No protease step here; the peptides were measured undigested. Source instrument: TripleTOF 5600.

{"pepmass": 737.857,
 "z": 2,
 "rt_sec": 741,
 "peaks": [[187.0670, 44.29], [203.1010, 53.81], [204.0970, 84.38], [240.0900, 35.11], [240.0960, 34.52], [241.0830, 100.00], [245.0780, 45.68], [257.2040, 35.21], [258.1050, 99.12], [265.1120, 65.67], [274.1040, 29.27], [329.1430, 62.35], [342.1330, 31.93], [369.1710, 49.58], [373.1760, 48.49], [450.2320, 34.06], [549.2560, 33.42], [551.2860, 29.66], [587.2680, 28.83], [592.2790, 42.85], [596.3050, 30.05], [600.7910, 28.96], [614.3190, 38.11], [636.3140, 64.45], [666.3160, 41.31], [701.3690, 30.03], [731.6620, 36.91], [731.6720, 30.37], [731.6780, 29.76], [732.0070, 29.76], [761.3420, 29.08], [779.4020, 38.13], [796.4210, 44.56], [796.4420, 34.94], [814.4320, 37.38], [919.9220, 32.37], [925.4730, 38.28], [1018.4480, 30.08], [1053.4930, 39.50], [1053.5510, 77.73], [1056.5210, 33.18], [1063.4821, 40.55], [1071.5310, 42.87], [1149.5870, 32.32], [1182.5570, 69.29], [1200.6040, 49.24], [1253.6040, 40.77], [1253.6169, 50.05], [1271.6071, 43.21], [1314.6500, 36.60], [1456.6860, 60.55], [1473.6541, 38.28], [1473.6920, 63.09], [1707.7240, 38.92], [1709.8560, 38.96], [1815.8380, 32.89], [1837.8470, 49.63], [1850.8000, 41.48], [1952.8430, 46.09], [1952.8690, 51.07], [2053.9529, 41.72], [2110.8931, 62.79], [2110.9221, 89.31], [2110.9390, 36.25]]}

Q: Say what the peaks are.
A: 204.10 (y2 +AN) | 258.11 (b2 +QE) | 614.32 (b5 +KVE) | 701.37 (b6 +S) | 814.43 (b7 +L) | 1071.53 (b9 +EQ) | 1200.60 (b10 +E) | 600.79 (b10++) | 1271.61 (b11 +A) | 636.31 (b11++) | 187.07 (y2-NH3) | 240.10 (b2-H2O) | 241.08 (b2-NH3) | 369.17 (b3-NH3) | 596.31 (b5-H2O) | 796.42 (b7-H2O) | 925.47 (b8-H2O) | 1053.49 (b9-H2O) | 1182.56 (b10-H2O) | 592.28 (b10-NH3++) | 1253.60 (b11-H2O) | 329.14 (int. QEA)

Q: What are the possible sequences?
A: QEKVESLEQEAAN
Confidence: 99%
Runners-up: none

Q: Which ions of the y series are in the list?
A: y2.

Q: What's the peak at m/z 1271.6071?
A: m/z 1271.6071 represents b11, namely the first 11 residues (QEKVESLEQEA), charge 1+.

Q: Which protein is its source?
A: Amyloid-beta precursor protein (APP, P05067), residues 436 to 448.